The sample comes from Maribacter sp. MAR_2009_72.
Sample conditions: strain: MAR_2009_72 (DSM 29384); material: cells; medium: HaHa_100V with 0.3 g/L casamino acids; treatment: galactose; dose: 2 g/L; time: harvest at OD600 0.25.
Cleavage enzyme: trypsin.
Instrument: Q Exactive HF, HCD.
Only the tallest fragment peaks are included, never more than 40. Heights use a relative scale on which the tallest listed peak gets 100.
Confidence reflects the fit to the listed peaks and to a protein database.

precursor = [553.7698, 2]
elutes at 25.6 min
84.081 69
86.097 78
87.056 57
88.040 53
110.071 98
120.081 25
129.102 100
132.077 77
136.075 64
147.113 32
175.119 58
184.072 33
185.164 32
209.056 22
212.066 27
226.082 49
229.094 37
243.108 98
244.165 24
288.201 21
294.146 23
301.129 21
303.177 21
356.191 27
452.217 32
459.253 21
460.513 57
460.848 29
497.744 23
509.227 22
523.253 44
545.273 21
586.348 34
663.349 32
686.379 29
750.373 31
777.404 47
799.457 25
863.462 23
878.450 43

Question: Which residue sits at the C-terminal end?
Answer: Arginine [R].

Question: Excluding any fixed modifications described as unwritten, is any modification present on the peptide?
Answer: The answer is no.

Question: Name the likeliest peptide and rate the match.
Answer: NNTNNNFLR
Reliability: firm
Competing matches: n/a

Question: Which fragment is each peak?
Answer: 86.10 = Imm-L/I, 175.12 = y1, 87.06 = a1, 777.40 = y6, 878.45 = y7, 229.09 = b2, 212.07 = b2-NH3, 120.08 = Imm-F, 288.20 = y2

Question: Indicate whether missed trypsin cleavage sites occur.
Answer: None were missed.

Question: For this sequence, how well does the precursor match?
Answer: That is an error of -1.3 ppm, since the calculated m/z is 553.7705.

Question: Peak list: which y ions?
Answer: y1, y2, y6 and y7.

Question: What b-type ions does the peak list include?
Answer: b2.